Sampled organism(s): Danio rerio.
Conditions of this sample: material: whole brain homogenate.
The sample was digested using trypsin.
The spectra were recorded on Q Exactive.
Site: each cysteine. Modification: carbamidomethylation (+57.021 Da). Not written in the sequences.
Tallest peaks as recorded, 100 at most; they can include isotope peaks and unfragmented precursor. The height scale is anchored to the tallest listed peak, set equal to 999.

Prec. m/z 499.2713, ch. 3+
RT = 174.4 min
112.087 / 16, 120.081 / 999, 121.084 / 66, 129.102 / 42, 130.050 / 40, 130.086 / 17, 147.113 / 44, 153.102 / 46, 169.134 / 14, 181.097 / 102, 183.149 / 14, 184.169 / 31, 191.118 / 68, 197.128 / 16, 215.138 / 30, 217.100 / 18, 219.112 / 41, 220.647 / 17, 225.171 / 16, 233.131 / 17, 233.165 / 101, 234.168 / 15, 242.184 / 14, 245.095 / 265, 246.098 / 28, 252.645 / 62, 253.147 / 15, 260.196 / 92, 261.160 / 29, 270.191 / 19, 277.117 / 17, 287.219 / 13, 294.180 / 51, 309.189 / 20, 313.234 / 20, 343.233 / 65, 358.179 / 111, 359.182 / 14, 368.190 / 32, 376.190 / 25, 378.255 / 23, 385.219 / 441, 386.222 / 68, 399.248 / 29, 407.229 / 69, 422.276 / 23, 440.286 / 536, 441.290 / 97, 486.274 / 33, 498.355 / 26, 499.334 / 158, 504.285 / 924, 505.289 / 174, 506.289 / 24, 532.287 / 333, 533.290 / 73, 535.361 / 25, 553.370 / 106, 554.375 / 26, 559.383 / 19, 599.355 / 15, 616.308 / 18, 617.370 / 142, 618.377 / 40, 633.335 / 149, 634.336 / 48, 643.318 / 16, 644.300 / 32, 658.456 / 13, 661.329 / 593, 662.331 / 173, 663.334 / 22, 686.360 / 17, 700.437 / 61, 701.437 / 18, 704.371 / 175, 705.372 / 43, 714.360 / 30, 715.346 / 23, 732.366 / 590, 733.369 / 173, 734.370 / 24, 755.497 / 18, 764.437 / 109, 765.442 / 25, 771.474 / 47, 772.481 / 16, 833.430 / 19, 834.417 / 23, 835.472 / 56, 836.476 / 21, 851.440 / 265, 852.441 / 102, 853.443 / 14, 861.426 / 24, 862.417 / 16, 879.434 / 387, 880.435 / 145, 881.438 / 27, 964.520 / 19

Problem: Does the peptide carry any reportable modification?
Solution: Yes, report oxidation on M10.

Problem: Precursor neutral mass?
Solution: The value is 1494.792 Da, the product of (m/z − 1.00728) and 3.

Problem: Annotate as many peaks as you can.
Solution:
147.113: y(1)
260.196: y(2)
407.229: y(3)
504.285: y(4)
252.645: y(4)^2
617.370: y(5)
309.189: y(5)^2
764.437: y(6)
835.472: y(7)
964.520: y(8)
270.191: b(2)
385.219: b(3)
532.287: b(4)
661.329: b(5)
732.366: b(6)
879.434: b(7)
129.102: y(1)-18
130.086: y(1)-17
242.184: y(2)-18
343.233: y(3)-64
440.286: y(4)-64
486.274: y(4)-18
220.647: y(4)-64^2
553.370: y(5)-64
700.437: y(6)-64
771.474: y(7)-64
368.190: b(3)-17
643.318: b(5)-18
644.300: b(5)-17
714.360: b(6)-18
715.346: b(6)-17
861.426: b(7)-18
633.335: a(5)
704.371: a(6)
851.440: a(7)
191.118: AF-28 internal
217.100: PM(+15.99)-28 internal
219.112: AF internal
233.165: FL-28 internal
245.095: PM(+15.99) internal
261.160: FL internal
277.117: FE internal
358.179: LPM(+15.99) internal
112.087: R-17 immonium
120.081: F immonium
121.084: F immonium 13C
234.168: FL-28 internal 13C
246.098: PM(+15.99) internal 13C
253.147: y(4)^2 13C
359.182: LPM(+15.99) internal 13C
386.222: b(3) 13C
441.290: y(4)-64 13C
505.289: y(4) 13C
506.289: y(4) 13C2
533.290: b(4) 13C
554.375: y(5)-64 13C
618.377: y(5) 13C
634.336: a(5) 13C
662.331: b(5) 13C
663.334: b(5) 13C2
701.437: y(6)-64 13C
705.372: a(6) 13C
733.369: b(6) 13C
734.370: b(6) 13C2
765.442: y(6) 13C
772.481: y(7)-64 13C
836.476: y(7) 13C
852.441: a(7) 13C
853.443: a(7) 13C2
880.435: b(7) 13C
881.438: b(7) 13C2

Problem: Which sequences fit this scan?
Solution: RIDFEAFLPM(+15.99)LK (99%)